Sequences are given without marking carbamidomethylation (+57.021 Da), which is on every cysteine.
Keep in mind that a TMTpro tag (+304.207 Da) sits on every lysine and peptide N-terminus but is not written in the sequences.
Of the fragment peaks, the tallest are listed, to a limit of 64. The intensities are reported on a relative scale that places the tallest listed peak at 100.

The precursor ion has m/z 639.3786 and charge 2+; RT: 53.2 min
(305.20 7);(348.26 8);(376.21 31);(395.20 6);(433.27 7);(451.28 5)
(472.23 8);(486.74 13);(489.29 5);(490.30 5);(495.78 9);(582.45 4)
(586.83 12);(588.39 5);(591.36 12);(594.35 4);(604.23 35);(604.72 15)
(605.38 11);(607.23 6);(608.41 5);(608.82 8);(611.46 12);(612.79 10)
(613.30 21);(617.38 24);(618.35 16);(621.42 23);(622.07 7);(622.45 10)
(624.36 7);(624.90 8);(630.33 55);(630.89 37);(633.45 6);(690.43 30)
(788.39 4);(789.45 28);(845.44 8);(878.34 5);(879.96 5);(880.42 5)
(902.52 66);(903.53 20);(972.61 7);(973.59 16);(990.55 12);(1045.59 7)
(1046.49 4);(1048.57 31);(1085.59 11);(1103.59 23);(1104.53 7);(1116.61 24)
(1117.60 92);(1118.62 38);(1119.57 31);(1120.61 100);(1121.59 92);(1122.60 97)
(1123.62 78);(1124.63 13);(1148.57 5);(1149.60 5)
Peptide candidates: {"AGGTVVNSLR": "almost certain, 99%"}
Molecular formula: C48[13C]7H97N15[15N]2O17 | Theoretical neutral mass: 1276.7424 Da | Error: +0.2 ppm | Backbone bonds with an ion: 9 of 9 | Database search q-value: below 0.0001 | Protein: Putative integral membrane protein (KY5_5141, A0A291QEM5) | Residues: 222-231 | Organism: Streptomyces formicae | Order not fixed by the main ion series: none
Fragment annotation:
a1: 348.26
b1: 376.21
b2: 433.27
b3-H2O or y4-NH3: 472.23
y4: 489.29
b3: 490.30
y5: 588.39
b4: 591.36
parent-H2O²⁺: 630.33
b5: 690.43
y7: 788.39
b6: 789.45
y8: 845.44
y9: 902.52
b7: 903.53
b8-H2O: 972.61
b8-NH3: 973.59
b8: 990.55
b9-H2O: 1085.59
b9: 1103.59
b9 iso1: 1104.53

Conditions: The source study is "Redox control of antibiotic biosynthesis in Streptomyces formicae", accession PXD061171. organism=Streptomyces formicae. Sample details: material: whole-cell biomass; medium: SFM agar; time: 5 days growth. Proteolysis was carried out with trypsin. These are CID spectra acquired on Orbitrap Eclipse. Low-resolution MS/MS; allow 0.5 m/z on fragment masses.